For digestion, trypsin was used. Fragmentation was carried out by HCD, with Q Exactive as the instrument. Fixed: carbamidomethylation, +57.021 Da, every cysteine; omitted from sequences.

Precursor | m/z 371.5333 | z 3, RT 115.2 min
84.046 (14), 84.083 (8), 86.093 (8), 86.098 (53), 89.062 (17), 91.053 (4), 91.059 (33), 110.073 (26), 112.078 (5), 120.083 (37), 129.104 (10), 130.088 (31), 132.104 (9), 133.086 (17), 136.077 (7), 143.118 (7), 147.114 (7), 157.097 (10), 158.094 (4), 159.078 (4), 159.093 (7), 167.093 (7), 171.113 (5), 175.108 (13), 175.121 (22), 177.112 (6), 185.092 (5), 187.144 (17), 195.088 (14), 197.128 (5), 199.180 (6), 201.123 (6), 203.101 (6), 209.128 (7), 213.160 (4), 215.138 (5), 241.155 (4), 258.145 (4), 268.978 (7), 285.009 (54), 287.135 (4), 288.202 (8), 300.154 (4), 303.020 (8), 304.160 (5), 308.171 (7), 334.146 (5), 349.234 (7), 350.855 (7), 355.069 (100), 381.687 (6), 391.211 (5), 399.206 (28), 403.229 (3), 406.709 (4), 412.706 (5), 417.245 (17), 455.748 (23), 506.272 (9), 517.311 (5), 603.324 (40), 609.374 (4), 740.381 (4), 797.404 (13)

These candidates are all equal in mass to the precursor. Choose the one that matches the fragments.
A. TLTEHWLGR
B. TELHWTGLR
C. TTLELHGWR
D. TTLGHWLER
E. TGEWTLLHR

TTLGHWLER, candidate D. For the b and y ions, the match counts are 5 for A, 3 for B, 6 for C, 11 for D and 3 for E.

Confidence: very strong
Matched peaks: 86.098 -> imm(L/I), 603.324 -> y4, 399.206 -> y6^2+, 110.073 -> imm(H), 455.748 -> y7^2+, 175.121 -> y1, 417.245 -> y3, 797.404 -> y6, 175.108 -> a2, 506.272 -> y8^2+, 209.128 -> y3^2+, 308.171 -> LGH internal, 159.093 -> imm(W), 203.101 -> b2, 304.160 -> y2, 185.092 -> b2-H2O, 287.135 -> y2-NH3, 158.094 -> y1-NH3, 740.381 -> y5